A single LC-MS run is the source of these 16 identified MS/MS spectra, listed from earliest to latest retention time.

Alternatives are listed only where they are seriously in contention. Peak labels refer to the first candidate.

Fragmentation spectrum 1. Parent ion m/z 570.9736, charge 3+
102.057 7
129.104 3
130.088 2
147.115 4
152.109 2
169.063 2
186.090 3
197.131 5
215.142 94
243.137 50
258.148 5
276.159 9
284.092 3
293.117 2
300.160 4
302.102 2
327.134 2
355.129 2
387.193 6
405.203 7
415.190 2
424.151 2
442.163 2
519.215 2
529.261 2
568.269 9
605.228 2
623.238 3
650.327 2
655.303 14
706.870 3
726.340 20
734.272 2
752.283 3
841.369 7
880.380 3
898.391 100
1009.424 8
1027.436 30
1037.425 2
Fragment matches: 529.261 (y9(2+)); 650.327 (y11(2+) +IE); 706.870 (y12(2+) +L); 186.090 (b2 +AN); 169.063 (b2-NH3)
Sequences that fit:
  ANLLIEHKDTASNER: high, 90%

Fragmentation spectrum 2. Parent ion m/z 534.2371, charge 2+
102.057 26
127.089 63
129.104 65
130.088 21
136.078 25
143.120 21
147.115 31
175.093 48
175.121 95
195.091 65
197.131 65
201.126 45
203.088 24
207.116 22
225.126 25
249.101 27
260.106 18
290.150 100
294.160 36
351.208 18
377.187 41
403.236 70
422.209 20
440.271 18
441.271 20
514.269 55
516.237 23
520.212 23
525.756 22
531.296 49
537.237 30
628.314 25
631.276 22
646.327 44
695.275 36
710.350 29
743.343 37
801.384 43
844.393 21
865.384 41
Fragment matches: 175.121 (y1 +R); 695.275 (y5); 865.384 (y7 +GI); 203.088 (b2 +AM); 631.276 (y5-CH4SO); 801.384 (y7-CH4SO); 175.093 (a2); 102.057 (imm E)
Sequences that fit:
  AMGIDEEM(ox)R: very high, 99%

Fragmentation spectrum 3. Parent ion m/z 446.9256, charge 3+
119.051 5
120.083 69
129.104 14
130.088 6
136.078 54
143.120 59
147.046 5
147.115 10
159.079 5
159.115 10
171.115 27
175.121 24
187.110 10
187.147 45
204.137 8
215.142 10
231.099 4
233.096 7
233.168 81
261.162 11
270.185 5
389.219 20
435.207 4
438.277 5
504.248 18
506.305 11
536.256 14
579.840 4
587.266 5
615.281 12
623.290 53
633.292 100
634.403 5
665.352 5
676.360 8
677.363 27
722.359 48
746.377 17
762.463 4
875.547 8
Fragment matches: 147.115 (y1 +K); 506.305 (y4 +PYV); 634.403 (y5 +K); 762.463 (y6 +Q); 875.547 (y7 +L); 438.277 (y7(2+)); 129.104 (y1-H2O); 130.088 (y1-NH3); 579.840 (y10-NH3(2+)); 136.078 (imm Y)
Sequences that fit:
  YNSVLQKPYVK: high, 90%
Looks chimeric with: GIVSTMER, charge 2, m/z 446.74; its peaks: 171.115 (b2); 175.121 (y1); 270.185 (b3); 435.207 (y3); 536.256 (y4); 623.290 (y5); 722.359 (y6)

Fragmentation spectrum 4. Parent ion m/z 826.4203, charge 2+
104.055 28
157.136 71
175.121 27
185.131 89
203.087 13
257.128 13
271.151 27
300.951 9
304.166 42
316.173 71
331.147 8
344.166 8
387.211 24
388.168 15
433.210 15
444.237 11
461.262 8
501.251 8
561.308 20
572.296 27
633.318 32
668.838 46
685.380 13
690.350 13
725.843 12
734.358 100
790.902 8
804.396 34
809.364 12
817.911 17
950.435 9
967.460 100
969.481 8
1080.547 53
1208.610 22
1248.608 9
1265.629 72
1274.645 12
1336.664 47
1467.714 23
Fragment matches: 175.121 (y1 +R); 304.166 (y2 +E); 433.210 (y3 +E); 561.308 (y4 +K); 690.350 (y5 +E); 804.396 (y6 +N); 967.460 (y7 +Y); 1080.547 (y8 +I); 1208.610 (y9 +Q); 1265.629 (y10 +G); 633.318 (y10(2+)); 1336.664 (y11 +A); 668.838 (y11(2+)); 1467.714 (y12 +M); 734.358 (y12(2+)); 790.902 (y13(2+) +I); 185.131 (b2 +AI); 316.173 (b3 +M); 387.211 (b4 +A); 444.237 (b5 +G); 572.296 (b6 +Q); 685.380 (b7 +I); 950.435 (y7-NH3); 1248.608 (y10-NH3); 725.843 (y12-NH3(2+)); 157.136 (a2); 817.911 (precursor-NH3(2+)); 203.087 (int(MA)); 257.128 (int(AGQ)); 388.168 (int(MAGQ)); 104.055 (imm M)
Sequences that fit:
  AIMAGQIYNEKEER: very high, 99%

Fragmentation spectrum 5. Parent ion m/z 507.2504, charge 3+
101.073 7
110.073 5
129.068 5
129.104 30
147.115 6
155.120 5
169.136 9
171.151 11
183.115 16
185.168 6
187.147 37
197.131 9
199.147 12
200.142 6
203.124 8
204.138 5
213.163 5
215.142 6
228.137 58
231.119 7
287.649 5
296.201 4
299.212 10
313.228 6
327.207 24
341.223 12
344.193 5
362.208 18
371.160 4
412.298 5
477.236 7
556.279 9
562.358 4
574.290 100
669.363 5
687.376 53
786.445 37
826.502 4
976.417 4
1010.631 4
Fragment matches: 147.115 (y1 +K); 976.417 (y8); 215.142 (b2 +TI); 197.131 (b2-H2O); 296.201 (b3-H2O); 187.147 (a2); 110.073 (imm H)
Sequences that fit:
  TIVMVTHDEDMTK: high, 90%

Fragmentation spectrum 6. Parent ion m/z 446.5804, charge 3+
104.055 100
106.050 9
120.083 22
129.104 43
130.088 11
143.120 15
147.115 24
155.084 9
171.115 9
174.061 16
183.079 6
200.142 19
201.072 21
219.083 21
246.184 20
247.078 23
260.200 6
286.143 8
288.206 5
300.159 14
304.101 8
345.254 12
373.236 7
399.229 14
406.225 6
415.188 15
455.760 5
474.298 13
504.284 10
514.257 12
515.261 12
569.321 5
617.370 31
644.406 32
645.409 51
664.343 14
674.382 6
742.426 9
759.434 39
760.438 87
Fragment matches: 147.115 (y1 +K); 674.382 (y6); 406.225 (y7(2+) +H); 455.760 (y8(2+) +V); 569.321 (y11(2+) +GGI); 129.104 (y1-H2O); 130.088 (y1-NH3); 183.079 (b2-H2O)
Sequences that fit:
  EAGGIVHLVGEEK: high, 90%

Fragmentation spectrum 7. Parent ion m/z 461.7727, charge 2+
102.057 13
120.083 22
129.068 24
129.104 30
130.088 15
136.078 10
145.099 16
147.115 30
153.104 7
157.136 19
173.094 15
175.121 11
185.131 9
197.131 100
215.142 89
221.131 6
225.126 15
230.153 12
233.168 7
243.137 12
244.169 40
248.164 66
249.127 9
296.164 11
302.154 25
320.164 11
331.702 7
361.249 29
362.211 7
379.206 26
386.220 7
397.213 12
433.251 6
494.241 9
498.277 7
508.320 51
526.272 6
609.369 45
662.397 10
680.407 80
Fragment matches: 147.115 (y1 +K); 248.164 (y2 +T); 361.249 (y3 +I); 508.320 (y4 +F); 609.369 (y5 +T); 680.407 (y6 +A); 243.137 (b2 +EI); 129.104 (y1-H2O); 130.088 (y1-NH3); 230.153 (y2-H2O); 662.397 (y6-H2O); 331.702 (y6-H2O(2+)); 225.126 (b2-H2O); 296.164 (b3-H2O); 397.213 (b4-H2O); 102.057 (a1); 215.142 (a2); 145.099 (int(AT-CO)); 157.136 (int(IA-CO)); 173.094 (int(AT)); 185.131 (int(IA)); 221.131 (int(TF-CO)); 249.127 (int(TF)); 302.154 (int(ATF-H2O)); 320.164 (int(ATF)); 362.211 (int(TFI)); 433.251 (int(IATF)); 120.083 (imm F)
Sequences that fit:
  EIATFITK: very high, 99%

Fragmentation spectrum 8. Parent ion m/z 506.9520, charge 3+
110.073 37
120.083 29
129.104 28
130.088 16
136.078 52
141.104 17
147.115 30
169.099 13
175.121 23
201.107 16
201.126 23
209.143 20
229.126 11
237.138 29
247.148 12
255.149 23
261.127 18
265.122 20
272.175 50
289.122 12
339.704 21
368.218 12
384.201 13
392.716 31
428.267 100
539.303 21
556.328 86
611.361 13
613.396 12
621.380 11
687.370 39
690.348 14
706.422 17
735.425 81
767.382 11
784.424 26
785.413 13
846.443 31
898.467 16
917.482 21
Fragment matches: 175.121 (y1 +R); 272.175 (y2 +P); 428.267 (y4 +GV); 556.328 (y5 +Q); 687.370 (y6 +M); 784.424 (y7 +P); 392.716 (y7(2+)); 898.467 (y9 +GG); 237.138 (b2 +HV); 621.380 (b6); 339.704 (b7(2+) +G); 735.425 (b8 +G); 368.218 (b8(2+)); 255.149 (y2-NH3); 539.303 (y5-NH3); 384.201 (y7-NH3(2+)); 209.143 (a2); 201.126 (int(VT)); 110.073 (imm H)
Sequences that fit:
  HVTIGLGGPMQGVPR: very high, 99%

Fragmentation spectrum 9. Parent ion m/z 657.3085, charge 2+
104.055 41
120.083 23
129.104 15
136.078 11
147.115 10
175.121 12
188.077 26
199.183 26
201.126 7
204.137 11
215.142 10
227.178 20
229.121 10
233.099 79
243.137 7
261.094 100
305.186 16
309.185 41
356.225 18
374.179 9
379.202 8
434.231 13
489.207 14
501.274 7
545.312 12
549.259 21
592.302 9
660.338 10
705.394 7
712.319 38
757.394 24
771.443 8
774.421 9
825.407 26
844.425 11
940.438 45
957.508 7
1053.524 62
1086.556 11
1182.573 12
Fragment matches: 147.115 (y1 +K); 204.137 (y2 +G); 305.186 (y3 +T); 434.231 (y4 +E); 549.259 (y5 +D); 712.319 (y6 +Y); 825.407 (y7 +L); 940.438 (y8 +D); 1053.524 (y9 +L); 1182.573 (y10 +E); 261.094 (b2 +ME); 374.179 (b3 +L); 489.207 (b4 +D); 129.104 (y1-H2O); 233.099 (a2); 201.126 (int(LD-CO)); 215.142 (int(EL-CO)); 229.121 (int(LD)); 243.137 (int(EL)); 104.055 (imm M); 136.078 (imm Y)
Sequences that fit:
  MELDLYDETGK: very high, 99%

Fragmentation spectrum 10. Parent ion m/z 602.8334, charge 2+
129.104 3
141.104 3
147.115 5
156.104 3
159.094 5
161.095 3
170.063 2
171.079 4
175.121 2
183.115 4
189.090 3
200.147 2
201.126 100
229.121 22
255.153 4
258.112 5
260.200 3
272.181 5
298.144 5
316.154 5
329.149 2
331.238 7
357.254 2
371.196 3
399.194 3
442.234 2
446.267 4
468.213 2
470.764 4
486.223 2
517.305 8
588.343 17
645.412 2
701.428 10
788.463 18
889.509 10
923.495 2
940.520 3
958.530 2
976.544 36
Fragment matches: 147.115 (y1 +K); 260.200 (y2 +L); 331.238 (y3 +A); 446.267 (y4 +D); 517.305 (y5 +A); 588.343 (y6 +A); 701.428 (y7 +L); 788.463 (y8 +S); 889.509 (y9 +T); 976.544 (y10 +S); 229.121 (b2 +DI); 316.154 (b3 +S); 129.104 (y1-H2O); 958.530 (y10-H2O); 298.144 (b3-H2O); 399.194 (b4-H2O); 486.223 (b5-H2O); 201.126 (a2); 161.095 (int(ST-CO)); 171.079 (int(ST-H2O)); 189.090 (int(ST)); 258.112 (int(AAD)); 329.149 (int(AADA)); 371.196 (int(LAAD))
Sequences that fit:
  DISTSLAADALK: very high, 99%

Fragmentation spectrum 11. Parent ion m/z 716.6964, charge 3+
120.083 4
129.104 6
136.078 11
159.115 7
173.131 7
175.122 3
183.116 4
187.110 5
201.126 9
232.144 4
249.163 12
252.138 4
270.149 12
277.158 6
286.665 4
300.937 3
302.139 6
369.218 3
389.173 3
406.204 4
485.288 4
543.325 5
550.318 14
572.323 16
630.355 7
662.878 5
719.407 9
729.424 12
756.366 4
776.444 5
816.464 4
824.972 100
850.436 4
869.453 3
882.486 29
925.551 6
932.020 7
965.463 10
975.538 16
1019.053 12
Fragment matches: 175.122 (y1 +R); 572.323 (y5); 286.665 (y5(2+)); 850.436 (y7 +MF); 965.463 (y8 +D); 756.366 (b6); 869.453 (b7 +L); 120.083 (imm F); 136.078 (imm Y)
Sequences that fit:
  SYKVDYLQSVDMFPQTAR: high, 90%

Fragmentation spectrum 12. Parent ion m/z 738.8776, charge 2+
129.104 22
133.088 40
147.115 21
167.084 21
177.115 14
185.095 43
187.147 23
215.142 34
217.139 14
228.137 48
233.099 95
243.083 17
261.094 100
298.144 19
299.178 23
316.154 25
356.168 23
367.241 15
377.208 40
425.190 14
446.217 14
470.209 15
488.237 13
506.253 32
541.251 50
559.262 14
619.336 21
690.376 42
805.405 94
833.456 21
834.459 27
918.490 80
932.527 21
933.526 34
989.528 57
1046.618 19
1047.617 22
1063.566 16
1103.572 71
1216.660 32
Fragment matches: 147.115 (y1 +K); 377.208 (y3 +TE); 506.253 (y4 +E); 619.336 (y5 +L); 690.376 (y6 +A); 805.405 (y7 +D); 918.490 (y8 +L); 989.528 (y9 +A); 1103.572 (y10 +N); 1216.660 (y11 +L); 261.094 (b2 +EM); 559.262 (b5 +LNA); 129.104 (y1-H2O); 488.237 (y4-H2O); 243.083 (b2-H2O); 356.168 (b3-H2O); 470.209 (b4-H2O); 541.251 (b5-H2O); 233.099 (a2); 228.137 (int(LN))
Sequences that fit:
  EMLNALDALETEK: very high, 99%

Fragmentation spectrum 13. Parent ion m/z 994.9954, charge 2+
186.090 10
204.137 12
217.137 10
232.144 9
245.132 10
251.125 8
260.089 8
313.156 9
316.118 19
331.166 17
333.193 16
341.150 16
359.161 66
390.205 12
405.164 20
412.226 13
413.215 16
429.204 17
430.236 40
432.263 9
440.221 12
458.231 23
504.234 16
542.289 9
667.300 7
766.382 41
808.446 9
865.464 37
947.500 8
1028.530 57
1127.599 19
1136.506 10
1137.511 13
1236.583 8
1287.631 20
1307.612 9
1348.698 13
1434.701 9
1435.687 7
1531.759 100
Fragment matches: 232.144 (y2 +GR); 333.193 (y3 +T); 432.263 (y4 +V); 808.446 (y8); 865.464 (y9 +G); 1028.530 (y10 +Y); 1127.599 (y11 +V); 1287.631 (y12 +C(cam)); 1434.701 (y13 +F); 1531.759 (y14 +P); 766.382 (y14(2+)); 359.161 (b4); 458.231 (b5 +V); 341.150 (b4-H2O); 440.221 (b5-H2O); 331.166 (a4); 430.236 (a5); 217.137 (int(PF-CO)); 245.132 (int(PF)); 405.164 (int(PFC(cam))); 504.234 (int(VPFC(cam))); 667.300 (int(PFC(cam)VY))
Sequences that fit:
  VGSDVPFC(cam)VYGGTAFVTGR: very high, 99%

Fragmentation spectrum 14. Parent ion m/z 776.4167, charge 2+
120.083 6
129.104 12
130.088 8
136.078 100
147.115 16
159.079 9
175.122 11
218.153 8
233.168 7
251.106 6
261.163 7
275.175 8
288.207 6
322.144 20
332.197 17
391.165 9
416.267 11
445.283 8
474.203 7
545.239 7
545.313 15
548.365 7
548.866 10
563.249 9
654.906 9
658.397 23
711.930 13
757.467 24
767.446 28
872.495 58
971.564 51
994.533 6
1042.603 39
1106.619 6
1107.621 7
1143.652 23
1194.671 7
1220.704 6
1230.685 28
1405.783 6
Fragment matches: 175.122 (y1 +R); 288.207 (y2 +L); 416.267 (y3 +Q); 545.313 (y4 +E); 658.397 (y5 +L); 757.467 (y6 +V); 872.495 (y7 +D); 971.564 (y8 +V); 1042.603 (y9 +A); 1143.652 (y10 +T); 1230.685 (y11 +S); 159.079 (b2 +TG); 322.144 (b3 +Y); 391.165 (b4-H2O); 563.249 (b6-H2O); 251.106 (int(YS)); 136.078 (imm Y)
Sequences that fit:
  TGYSTAVDVLEQLR: very high, 99%

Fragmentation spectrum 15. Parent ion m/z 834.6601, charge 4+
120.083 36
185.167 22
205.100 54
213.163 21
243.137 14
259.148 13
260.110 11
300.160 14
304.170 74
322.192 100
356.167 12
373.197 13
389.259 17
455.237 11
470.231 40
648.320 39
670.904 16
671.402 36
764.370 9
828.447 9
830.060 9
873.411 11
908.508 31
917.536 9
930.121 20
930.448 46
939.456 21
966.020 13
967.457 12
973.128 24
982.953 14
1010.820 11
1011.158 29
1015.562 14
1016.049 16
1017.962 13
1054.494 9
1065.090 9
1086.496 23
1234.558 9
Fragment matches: 322.192 (y2 +FR); 648.320 (y6); 939.456 (y9 +GPH); 470.231 (y9(2+)); 764.370 (y14(2+)); 1017.962 (y19(2+)); 1086.496 (y20(2+) +H); 205.100 (b2 +FG); 304.170 (b3 +V); 1054.494 (b30(3+)); 260.110 (int(QM)); 300.160 (int(EGL)); 120.083 (imm F)
Sequences that fit:
  FGVVEGLM(ox)TTIHAYTGDQMTLDGPHPGGDFR: high, 90%

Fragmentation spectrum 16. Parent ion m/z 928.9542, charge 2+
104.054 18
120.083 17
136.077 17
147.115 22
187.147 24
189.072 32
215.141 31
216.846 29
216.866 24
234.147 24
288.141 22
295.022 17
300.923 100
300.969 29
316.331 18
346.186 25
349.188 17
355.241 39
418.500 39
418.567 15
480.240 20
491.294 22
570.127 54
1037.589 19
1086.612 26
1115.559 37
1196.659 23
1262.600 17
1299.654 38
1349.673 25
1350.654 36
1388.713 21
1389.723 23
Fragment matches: 147.115 (y1 +K); 234.147 (y2 +S); 491.294 (y5 +GSL); 1115.559 (y10); 1349.673 (y12 +SF); 189.072 (b2 +MG); 288.141 (b3 +V); 104.054 (imm M); 120.083 (imm F); 136.077 (imm Y)
Sequences that fit:
  MGVGYSFAQFFMGSLSK: high, 90%

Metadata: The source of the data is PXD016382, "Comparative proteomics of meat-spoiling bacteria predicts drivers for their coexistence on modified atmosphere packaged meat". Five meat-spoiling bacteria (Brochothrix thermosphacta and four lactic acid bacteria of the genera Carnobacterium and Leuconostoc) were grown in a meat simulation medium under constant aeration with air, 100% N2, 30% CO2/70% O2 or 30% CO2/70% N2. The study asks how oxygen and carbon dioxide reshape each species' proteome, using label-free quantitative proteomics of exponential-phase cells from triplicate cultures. Proteolysis: trypsin. Acquisition details: instrument Q Exactive HF-X, fragmentation HCD.